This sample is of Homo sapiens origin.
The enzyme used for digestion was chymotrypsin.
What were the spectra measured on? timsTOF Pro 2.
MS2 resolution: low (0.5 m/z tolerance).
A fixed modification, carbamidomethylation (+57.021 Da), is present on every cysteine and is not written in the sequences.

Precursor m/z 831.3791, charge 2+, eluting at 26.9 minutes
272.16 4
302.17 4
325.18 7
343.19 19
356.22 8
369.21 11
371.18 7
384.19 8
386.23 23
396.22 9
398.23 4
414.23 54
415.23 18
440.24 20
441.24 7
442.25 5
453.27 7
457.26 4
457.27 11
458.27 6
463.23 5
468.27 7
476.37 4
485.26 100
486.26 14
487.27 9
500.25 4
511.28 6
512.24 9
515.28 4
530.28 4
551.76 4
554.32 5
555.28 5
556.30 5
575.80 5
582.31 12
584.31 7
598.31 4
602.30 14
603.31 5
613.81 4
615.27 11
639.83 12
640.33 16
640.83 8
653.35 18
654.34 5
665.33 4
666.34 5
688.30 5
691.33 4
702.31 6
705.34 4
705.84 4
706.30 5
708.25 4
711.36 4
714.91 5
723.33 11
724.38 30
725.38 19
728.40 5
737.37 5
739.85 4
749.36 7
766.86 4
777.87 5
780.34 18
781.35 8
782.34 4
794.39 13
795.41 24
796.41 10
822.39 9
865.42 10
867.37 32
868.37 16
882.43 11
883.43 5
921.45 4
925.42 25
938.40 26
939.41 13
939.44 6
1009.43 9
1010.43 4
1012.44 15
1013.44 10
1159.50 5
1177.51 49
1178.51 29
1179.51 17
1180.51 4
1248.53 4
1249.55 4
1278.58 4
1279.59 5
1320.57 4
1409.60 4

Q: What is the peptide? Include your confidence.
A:
* AEAAAAPAAASGPNQMSF, probability 0.99

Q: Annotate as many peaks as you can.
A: y3 = 384.19, y4 = 512.24, y6 = 723.33, y7 = 780.34, y8 = 867.37, y9 = 938.40, y10 = 1009.43, y12 = 1177.51, y13 = 1248.53, b3 = 272.16, b4 = 343.19, b5 = 414.23, b6 = 485.26, b7 = 582.31, b8 = 653.35, b9 = 724.38, b10 = 795.41, b11 = 882.43, b12 = 939.44, b15 = 1278.58, b16 = 1409.60, y6-H2O = 705.34, y12-H2O = 1159.50, b4-H2O = 325.18, b5-H2O = 396.22, a5 = 386.23, a6 = 457.27, a7 = 554.32, parent-H2O^2 = 822.39, b5 iso1 = 415.23, b6 iso1 = 486.26, b8 iso1 = 654.34, y7 iso1 = 781.35, b10 iso1 = 796.41, y8 iso1 = 868.37, b11 iso1 = 883.43, y10 iso1 = 1010.43, y12 iso1 = 1178.51, y13 iso1 = 1249.55

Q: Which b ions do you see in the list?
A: b3, b4, b5, b6, b7, b8, b9, b10, b11, b12, b15 and b16.

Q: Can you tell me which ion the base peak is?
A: mz=485.26; ion=b6; description=the first 6 residues (AEAAAA), charge 1+